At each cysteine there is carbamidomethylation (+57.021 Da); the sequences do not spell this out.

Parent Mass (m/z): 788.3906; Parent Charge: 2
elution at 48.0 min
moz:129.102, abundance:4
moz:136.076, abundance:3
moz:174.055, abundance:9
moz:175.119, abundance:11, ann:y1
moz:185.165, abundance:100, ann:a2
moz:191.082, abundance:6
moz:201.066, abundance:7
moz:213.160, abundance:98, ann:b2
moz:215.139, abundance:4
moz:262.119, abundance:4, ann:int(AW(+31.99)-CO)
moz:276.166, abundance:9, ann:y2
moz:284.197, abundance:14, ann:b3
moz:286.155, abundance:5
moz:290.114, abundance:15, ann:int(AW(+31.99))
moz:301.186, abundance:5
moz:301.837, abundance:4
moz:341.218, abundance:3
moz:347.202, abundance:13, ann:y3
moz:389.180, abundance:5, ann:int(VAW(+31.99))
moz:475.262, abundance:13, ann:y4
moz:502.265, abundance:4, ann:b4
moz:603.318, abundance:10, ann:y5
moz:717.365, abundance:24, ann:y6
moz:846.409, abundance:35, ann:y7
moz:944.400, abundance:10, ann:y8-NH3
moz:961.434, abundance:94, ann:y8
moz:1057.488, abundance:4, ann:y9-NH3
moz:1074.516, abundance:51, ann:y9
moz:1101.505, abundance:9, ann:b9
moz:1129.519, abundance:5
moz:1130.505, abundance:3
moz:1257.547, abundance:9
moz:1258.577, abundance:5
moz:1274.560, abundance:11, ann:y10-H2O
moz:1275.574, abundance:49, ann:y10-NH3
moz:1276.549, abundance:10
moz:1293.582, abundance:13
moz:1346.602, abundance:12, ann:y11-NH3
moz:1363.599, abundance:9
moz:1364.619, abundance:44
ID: IVAW(+31.99)LDENQQATR
Probability correct: 90%
PTMs: dioxidation on W4
Chemical formula: C67H106N20O24
Error: -1.4 ppm
Share of listed intensity explained: 80%
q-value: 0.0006

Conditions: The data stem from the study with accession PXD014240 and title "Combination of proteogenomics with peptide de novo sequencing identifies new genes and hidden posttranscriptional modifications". The sample comes from Sordaria macrospora. Protein digestion was performed with trypsin.